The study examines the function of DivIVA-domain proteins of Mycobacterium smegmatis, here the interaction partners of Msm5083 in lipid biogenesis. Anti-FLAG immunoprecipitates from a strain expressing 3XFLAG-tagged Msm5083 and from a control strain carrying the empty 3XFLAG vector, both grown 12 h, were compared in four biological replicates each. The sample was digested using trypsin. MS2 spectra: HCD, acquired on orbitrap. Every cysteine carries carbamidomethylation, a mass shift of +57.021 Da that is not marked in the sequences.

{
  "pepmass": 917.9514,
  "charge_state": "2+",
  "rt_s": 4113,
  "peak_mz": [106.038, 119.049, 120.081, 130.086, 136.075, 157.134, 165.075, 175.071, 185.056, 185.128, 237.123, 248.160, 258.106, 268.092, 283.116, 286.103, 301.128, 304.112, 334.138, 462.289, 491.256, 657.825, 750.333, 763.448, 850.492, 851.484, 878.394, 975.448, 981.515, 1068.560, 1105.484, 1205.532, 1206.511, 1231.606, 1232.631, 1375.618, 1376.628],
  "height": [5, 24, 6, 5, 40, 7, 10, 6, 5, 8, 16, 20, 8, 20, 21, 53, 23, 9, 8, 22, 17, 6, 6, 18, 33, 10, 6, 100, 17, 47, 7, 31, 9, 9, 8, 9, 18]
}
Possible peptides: {"ALAGFGLTEPGAGSDAGSTR": "strong"}
Molecular formula: C77H123N23O29; Theoretical neutral mass: 1833.8857 Da; Precursor error: +1.4 ppm; Share of listed intensity explained: 28%; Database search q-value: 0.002
Fragment ions: Imm-F (120.081), a2 (157.134), b2 (185.128), y5 (491.256), y8 (750.333), y10 (878.394), y11 (975.448), y13 (1205.532), y15 (1375.618)